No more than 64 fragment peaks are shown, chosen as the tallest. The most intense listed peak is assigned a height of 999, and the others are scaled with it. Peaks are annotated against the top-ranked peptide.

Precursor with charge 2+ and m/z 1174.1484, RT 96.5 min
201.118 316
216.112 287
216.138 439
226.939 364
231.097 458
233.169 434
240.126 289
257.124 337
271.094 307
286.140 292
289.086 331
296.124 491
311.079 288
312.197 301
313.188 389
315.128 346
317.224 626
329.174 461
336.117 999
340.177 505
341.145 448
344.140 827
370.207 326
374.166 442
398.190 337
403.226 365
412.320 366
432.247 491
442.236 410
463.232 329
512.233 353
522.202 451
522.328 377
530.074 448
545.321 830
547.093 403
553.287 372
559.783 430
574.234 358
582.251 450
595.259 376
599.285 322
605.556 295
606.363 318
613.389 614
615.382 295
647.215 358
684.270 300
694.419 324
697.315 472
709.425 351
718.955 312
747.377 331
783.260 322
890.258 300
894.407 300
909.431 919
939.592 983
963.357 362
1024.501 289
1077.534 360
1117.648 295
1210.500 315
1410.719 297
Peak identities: none
What it could be: not identified

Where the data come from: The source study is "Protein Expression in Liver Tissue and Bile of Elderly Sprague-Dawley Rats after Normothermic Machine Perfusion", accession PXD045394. The sample originates from Rattus norvegicus. Conditions of this sample: strain: Sprague-Dawley; material: liver tissue. Enzymatic digestion was performed using trypsin. Spectra from impact II.